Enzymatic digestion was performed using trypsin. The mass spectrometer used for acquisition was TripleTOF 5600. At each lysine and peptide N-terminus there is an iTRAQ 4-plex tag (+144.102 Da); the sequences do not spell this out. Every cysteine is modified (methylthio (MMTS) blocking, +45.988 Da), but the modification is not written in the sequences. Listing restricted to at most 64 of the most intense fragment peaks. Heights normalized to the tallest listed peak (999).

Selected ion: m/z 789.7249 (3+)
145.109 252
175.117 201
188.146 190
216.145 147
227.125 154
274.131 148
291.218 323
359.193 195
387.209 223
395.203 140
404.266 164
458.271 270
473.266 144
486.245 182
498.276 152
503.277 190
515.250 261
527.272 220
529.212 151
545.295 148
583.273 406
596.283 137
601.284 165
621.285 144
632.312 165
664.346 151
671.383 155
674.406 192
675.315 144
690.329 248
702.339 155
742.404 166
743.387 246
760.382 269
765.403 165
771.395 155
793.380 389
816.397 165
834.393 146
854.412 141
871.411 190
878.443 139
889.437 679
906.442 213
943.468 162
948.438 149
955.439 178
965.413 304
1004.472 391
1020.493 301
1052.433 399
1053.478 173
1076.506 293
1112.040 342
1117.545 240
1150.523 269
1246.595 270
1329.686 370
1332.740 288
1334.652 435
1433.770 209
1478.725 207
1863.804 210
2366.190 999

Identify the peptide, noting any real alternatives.
ALESFWSREIDEQELQSR
Assignment confidence: almost certain

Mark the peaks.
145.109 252 cleaved tag
175.117 201 y1
188.146 190 ?
216.145 147 b1
227.125 154 ?
274.131 148 ?
291.218 323 ?
359.193 195 ?
387.209 223 ?
395.203 140 ?
404.266 164 ?
458.271 270 b3
473.266 144 ?
486.245 182 ?
498.276 152 ?
503.277 190 ?
515.250 261 ?
527.272 220 ?
529.212 151 ?
545.295 148 b4
583.273 406 ?
596.283 137 ?
601.284 165 ?
621.285 144 ?
632.312 165 ?
664.346 151 ?
671.383 155 ?
674.406 192 ?
675.315 144 ?
690.329 248 ?
702.339 155 ?
742.404 166 ?
743.387 246 ?
760.382 269 y6
765.403 165 ?
771.395 155 ?
793.380 389 ?
816.397 165 ?
834.393 146 ?
854.412 141 ?
871.411 190 y7-H2O
878.443 139 b6
889.437 679 y7
906.442 213 ?
943.468 162 ?
948.438 149 ?
955.439 178 y15 2+
965.413 304 ?
1004.472 391 y8
1020.493 301 ?
1052.433 399 ?
1053.478 173 ?
1076.506 293 y17 2+
1112.040 342 ?
1117.545 240 y9
1150.523 269 ?
1246.595 270 y10
1329.686 370 ?
1332.740 288 ?
1334.652 435 ?
1433.770 209 ?
1478.725 207 b11
1863.804 210 ?
2366.190 999 ?

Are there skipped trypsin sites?
Cleavage did not occur after R8; the total is 1.

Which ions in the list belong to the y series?
y1, y6, y7, y8, y9, y10, y15 and y17.

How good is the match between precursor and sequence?
The error is -4.0 ppm, given a calculated m/z of 789.7281.

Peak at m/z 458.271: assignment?
The identity of the m/z 458.271 peak is b3: the first 3 residues (ALE), charge 1+.